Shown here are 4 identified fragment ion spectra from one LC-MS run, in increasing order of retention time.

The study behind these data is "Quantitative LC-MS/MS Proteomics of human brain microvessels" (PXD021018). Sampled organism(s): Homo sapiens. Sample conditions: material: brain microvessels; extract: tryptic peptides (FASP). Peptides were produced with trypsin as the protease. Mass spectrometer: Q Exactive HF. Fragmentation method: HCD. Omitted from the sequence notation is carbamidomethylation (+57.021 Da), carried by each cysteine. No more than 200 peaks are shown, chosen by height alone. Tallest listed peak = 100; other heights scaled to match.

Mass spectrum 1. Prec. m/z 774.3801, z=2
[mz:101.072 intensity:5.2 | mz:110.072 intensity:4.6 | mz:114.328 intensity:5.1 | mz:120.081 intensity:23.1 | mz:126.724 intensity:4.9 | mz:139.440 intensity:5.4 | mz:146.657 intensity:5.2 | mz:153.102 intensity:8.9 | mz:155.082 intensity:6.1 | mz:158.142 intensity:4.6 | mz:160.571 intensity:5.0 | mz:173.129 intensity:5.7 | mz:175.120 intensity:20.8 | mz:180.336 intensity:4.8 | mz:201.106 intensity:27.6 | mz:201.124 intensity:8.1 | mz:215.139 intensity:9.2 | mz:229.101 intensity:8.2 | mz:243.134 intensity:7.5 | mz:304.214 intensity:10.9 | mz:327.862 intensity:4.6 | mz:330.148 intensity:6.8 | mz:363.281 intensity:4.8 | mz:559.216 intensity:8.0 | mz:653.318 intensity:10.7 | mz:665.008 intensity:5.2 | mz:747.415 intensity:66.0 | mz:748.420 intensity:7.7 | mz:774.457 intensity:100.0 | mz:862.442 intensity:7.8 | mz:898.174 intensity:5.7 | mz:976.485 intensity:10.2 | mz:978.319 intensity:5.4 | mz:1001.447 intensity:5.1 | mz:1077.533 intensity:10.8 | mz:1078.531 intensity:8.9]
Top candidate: LEPMTNDPVNYVR
Conf.: 99%
Marked peaks:
* 175.120 = y1
* 747.415 = y6
* 862.442 = y7
* 976.485 = y8
* 1077.533 = y9
* 653.318 = y11 2+
* 243.134 = b2
* 215.139 = a2
* 201.106 = int PM-CO
* 229.101 = int PM
* 330.148 = int PMT
* 559.216 = int PMTND
* 748.420 = y6 isotope
* 1078.531 = y9 isotope

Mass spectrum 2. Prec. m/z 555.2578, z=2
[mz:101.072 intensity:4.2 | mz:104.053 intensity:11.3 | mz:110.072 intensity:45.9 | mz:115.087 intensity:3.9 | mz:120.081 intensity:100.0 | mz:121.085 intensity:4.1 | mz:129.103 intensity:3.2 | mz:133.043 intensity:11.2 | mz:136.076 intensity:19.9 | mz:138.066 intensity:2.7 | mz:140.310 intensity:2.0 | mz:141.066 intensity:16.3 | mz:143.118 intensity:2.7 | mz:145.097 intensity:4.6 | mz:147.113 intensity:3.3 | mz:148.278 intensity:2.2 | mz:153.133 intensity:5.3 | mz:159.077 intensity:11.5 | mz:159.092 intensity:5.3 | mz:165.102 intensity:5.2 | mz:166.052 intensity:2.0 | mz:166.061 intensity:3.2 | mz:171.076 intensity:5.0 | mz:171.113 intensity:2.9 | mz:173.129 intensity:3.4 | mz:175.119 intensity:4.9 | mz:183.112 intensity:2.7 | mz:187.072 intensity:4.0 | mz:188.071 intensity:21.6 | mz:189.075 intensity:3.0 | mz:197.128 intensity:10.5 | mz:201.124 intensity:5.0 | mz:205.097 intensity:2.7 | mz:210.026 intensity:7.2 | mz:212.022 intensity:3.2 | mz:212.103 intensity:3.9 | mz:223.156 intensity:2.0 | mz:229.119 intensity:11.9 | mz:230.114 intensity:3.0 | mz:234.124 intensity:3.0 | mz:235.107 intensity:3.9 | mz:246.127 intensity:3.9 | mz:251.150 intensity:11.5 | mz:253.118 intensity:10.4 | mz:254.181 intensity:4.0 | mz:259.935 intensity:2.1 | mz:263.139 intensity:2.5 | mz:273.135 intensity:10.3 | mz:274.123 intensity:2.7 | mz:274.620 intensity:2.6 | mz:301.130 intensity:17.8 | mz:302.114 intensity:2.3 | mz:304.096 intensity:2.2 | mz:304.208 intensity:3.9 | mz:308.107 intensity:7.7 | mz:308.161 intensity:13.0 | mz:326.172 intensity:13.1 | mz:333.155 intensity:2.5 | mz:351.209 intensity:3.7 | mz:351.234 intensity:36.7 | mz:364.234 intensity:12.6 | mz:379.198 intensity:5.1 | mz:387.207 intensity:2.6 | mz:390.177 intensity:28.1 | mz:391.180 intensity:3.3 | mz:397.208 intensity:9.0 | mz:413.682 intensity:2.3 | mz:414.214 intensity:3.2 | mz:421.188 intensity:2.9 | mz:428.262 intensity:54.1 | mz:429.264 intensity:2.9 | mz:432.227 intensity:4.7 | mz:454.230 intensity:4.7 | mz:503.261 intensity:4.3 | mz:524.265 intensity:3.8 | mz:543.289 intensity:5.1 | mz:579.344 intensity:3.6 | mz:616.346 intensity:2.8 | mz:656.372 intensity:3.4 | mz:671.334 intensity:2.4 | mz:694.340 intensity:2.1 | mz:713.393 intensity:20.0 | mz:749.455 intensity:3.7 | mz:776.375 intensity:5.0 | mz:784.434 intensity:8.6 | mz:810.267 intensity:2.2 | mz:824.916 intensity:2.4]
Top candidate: ADFCIIHYA
Conf.: 90%
Marked peaks:
* 253.118 = y2
* 390.177 = y3
* 503.261 = y4
* 616.346 = y5
* 776.375 = y6
* 187.072 = b2
* 235.107 = y2-H2O
* 159.077 = a2
* 364.234 = int IIH
* 387.207 = int CII
* 414.214 = int IHY
* 421.188 = int FCI
* 524.265 = int CIIH
* 110.072 = imm(H)
* 120.081 = imm(F)
* 133.043 = imm(C(cam))
* 136.076 = imm(Y)
* 121.085 = imm(F) isotope
* 391.180 = y3 isotope

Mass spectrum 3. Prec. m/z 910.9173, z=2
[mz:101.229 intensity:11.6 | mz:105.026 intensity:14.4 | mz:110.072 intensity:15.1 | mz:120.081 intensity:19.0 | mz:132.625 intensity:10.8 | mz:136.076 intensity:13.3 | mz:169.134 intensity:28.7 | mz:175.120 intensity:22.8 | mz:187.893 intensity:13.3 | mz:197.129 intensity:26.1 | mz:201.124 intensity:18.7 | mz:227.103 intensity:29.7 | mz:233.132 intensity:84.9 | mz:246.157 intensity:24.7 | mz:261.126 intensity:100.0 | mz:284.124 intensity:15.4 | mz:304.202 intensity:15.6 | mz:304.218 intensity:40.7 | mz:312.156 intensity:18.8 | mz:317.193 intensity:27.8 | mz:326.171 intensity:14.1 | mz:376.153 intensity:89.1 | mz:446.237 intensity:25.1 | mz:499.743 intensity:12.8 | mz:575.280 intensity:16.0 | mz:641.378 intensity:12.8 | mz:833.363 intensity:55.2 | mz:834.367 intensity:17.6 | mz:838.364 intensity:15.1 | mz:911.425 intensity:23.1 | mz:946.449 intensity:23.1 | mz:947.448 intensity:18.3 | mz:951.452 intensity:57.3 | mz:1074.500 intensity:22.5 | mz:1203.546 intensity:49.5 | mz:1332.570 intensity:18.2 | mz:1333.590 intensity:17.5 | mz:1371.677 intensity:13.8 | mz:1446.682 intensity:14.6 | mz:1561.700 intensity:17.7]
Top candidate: M[Oxidation]LDLEEQLEEEEAAR
Conf.: 99%
Marked peaks:
* 175.120 = y1
* 246.157 = y2
* 317.193 = y3
* 446.237 = y4
* 575.280 = y5
* 833.363 = y7
* 946.449 = y8
* 1074.500 = y9
* 1203.546 = y10
* 261.126 = b2
* 376.153 = b3
* 197.129 = b2-CH4SO
* 312.156 = b3-CH4SO
* 233.132 = a2
* 834.367 = y7 isotope
* 947.448 = y8 isotope

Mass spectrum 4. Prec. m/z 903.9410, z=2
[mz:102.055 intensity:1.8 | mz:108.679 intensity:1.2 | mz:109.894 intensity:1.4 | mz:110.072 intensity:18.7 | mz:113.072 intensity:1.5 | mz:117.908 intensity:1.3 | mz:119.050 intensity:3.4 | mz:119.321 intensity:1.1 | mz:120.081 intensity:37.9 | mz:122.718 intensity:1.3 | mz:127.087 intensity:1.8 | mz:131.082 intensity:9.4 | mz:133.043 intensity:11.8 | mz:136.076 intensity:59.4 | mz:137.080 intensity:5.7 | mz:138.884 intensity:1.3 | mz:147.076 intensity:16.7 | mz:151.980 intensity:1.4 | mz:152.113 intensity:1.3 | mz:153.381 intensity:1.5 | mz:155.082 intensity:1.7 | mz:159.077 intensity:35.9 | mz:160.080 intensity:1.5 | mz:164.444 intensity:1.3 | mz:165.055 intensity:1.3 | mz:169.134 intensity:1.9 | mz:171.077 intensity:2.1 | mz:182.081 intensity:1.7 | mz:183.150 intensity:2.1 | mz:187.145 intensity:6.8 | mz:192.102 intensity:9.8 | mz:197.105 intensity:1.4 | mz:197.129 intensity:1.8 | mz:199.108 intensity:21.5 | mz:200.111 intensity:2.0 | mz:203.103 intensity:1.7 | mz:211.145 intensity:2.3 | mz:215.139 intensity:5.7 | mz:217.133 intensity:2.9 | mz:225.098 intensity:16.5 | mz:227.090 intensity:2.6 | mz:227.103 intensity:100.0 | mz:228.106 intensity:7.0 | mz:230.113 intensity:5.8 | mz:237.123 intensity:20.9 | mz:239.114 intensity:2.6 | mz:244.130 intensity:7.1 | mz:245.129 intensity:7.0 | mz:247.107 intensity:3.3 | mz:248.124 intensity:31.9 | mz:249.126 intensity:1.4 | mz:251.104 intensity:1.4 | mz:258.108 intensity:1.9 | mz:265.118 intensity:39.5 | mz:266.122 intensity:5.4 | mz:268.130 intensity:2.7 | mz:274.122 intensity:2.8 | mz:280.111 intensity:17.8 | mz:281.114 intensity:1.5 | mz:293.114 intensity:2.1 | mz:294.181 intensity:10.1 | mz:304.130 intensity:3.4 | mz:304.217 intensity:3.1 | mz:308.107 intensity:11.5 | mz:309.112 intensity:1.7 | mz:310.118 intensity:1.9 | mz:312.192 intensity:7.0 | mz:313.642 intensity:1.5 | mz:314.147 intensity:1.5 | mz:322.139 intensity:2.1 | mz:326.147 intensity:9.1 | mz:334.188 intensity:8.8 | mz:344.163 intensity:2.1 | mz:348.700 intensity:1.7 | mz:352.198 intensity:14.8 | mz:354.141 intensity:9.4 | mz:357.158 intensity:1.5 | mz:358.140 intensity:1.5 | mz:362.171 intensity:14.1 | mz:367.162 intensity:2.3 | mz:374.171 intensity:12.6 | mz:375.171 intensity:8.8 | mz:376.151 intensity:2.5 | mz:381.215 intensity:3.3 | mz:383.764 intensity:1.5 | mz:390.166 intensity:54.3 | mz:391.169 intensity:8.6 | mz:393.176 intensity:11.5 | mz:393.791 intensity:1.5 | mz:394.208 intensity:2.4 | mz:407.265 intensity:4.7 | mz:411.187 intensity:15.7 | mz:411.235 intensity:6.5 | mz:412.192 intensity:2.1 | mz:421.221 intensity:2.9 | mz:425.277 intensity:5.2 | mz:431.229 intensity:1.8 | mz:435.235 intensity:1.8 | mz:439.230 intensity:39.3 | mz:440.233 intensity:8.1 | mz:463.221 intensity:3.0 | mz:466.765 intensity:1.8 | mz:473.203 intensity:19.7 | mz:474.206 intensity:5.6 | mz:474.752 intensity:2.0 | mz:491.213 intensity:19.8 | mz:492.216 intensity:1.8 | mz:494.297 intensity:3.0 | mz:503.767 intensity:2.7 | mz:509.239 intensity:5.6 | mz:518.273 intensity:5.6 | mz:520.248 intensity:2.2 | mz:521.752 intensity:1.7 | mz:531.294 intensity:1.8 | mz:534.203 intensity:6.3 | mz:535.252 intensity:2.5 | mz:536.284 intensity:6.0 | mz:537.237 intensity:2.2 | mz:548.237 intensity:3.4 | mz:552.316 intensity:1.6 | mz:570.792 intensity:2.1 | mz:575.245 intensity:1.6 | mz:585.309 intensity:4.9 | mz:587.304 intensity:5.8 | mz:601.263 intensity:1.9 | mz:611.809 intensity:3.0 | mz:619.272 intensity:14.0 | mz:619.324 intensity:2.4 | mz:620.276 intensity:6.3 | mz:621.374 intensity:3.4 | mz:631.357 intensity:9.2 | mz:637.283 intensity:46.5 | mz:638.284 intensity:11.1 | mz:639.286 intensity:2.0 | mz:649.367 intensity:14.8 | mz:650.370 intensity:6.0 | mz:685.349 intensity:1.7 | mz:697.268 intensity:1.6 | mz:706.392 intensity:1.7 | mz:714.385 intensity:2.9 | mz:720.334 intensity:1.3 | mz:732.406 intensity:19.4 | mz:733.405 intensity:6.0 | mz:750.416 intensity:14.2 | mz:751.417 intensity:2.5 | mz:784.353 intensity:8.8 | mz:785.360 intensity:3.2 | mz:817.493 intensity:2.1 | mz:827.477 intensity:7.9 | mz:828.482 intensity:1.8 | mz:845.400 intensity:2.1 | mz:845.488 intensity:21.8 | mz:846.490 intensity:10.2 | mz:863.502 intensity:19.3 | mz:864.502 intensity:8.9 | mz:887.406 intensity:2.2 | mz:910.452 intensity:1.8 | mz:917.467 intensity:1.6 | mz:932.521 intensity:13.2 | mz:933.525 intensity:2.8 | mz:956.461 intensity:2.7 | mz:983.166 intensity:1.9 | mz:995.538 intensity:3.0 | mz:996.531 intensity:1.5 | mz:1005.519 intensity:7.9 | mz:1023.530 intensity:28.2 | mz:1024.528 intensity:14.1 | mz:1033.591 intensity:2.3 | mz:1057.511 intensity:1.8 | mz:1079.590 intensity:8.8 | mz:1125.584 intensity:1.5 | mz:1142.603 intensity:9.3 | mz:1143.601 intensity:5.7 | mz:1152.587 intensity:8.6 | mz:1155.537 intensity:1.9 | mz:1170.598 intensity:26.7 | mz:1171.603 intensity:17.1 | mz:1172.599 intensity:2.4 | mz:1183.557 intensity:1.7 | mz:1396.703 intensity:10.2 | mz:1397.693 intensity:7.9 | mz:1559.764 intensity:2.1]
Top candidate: ITHSPLTICFPEYTGA
Conf.: 99%
Marked peaks:
* 147.076 = y2
* 248.124 = y3
* 411.187 = y4
* 637.283 = y6
* 784.353 = y7
* 215.139 = b2
* 352.198 = b3
* 439.230 = b4
* 536.284 = b5
* 649.367 = b6
* 750.416 = b7
* 863.502 = b8
* 1023.530 = b9
* 1170.598 = b10
* 1396.703 = b12
* 1559.764 = b13
* 230.113 = y3-H2O
* 393.176 = y4-H2O
* 619.272 = y6-H2O
* 197.129 = b2-H2O
* 334.188 = b3-H2O
* 421.221 = b4-H2O
* 518.273 = b5-H2O
* 631.357 = b6-H2O
* 732.406 = b7-H2O
* 845.488 = b8-H2O
* 1005.519 = b9-H2O
* 1152.587 = b10-H2O
* 187.145 = a2
* 411.235 = a4
* 621.374 = a6
* 995.538 = a9
* 1142.603 = a10
* 131.082 = int TG-CO
* 159.077 = int TG
* 183.150 = int PL-CO
* 197.105 = int HS-CO
* 199.108 = int PE-CO
* 211.145 = int PL
* 217.133 = int FP-CO
* 225.098 = int HS
* 227.103 = int PE
* 237.123 = int YT-CO
* 239.114 = int TH
* 245.129 = int FP
* 247.107 = int YT-H2O
* 265.118 = int YT
* 274.122 = int IC
* 280.111 = int CF-CO
* 293.114 = int EY
* 294.181 = int PLT-H2O
* 304.130 = int YTG-H2O
* 308.107 = int CF
* 312.192 = int PLT
* 322.139 = int YTG
* 326.147 = int THS
* 357.158 = int TIC-H2O
* 374.171 = int FPE
* 375.171 = int TIC
* 390.166 = int PEY
* 425.277 = int PLTI
* 435.235 = int HSPL
* 491.213 = int PEYT
* 534.203 = int CFPE
* 537.237 = int FPEY
* 548.237 = int PEYTG
* 585.309 = int PLTIC
* 102.055 = imm(E)
* 110.072 = imm(H)
* 120.081 = imm(F)
* 133.043 = imm(C(cam))
* 136.076 = imm(Y)
* 137.080 = imm(Y) isotope
* 160.080 = int TG isotope
* 200.111 = int PE-CO isotope
* 228.106 = int PE isotope
* 249.126 = y3 isotope
* 266.122 = int YT isotope
* 281.114 = int CF-CO isotope
* 309.112 = int CF isotope
* 391.169 = int PEY isotope
* 412.192 = y4 isotope
* 440.233 = b4 isotope
* 492.216 = int PEYT isotope
* 620.276 = y6-H2O isotope
* 638.284 = y6 isotope
* 639.286 = y6 2nd isotope
* 650.370 = b6 isotope
* 733.405 = b7-H2O isotope
* 751.417 = b7 isotope
* 785.360 = y7 isotope
* 846.490 = b8-H2O isotope
* 864.502 = b8 isotope
* 1024.528 = b9 isotope
* 1143.601 = a10 isotope
* 1171.603 = b10 isotope
* 1172.599 = b10 2nd isotope